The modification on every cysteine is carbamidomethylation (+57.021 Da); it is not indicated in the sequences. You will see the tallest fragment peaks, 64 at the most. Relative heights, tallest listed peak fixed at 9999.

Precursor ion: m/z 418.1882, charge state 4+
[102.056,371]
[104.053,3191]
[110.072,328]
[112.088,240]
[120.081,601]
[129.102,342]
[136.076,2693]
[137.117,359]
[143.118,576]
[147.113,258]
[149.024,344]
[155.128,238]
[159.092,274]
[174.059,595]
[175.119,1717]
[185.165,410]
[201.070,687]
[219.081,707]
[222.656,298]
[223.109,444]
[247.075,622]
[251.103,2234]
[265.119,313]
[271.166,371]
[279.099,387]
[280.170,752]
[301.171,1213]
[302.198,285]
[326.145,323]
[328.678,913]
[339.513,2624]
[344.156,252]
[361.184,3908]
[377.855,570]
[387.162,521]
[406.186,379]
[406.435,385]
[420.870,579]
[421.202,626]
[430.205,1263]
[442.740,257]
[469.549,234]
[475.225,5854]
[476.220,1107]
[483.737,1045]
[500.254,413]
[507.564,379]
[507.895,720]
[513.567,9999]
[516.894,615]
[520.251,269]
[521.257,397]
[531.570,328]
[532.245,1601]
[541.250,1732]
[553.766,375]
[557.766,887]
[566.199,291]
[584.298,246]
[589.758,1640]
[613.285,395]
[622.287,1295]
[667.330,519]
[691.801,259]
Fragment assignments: y1 = 175.12, y3 = 361.18, y7+++ = 301.17, y8+++ = 339.51, y9+++ = 377.86, y10+++ = 420.87, y11+++ = 475.23, y12+++ = 513.57, b2 = 247.08, y3-NH3 = 344.16, y7-NH3++ = 442.74, y8-NH3++ = 500.25, y9-NH3++ = 557.77, y10-NH3++ = 622.29, a2 = 219.08, internal-DY-CO = 251.10, internal-DY = 279.10, internal-DDR = 387.16, E immonium = 102.06, M immonium = 104.05, R-NH3 immonium = 112.09, Y immonium = 136.08, y10+++ isotope = 421.20
ID: MDYEDDRLRDGER, probability 0.98
PTMs: none
Elemental formula: C66H104N22O27S
Calculated mass: 1668.7162 Da
Share of listed intensity explained: 64%
Bonds covered: 8 of 12
Species: Homo sapiens
Precursor neutral mass: 1668.724 Da
Order taken from the database: R7-D10, G11-E12

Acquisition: In terms of species, the sample is from Homo sapiens. Recorded for this sample: material: prostate tissue (FFPE radical prostatectomy); extract: whole cell protein extract, SAX fractionated; method: Super-SILAC spike-in reference, Q Exactive. Digestion enzyme: trypsin. Fragmentation method: HCD.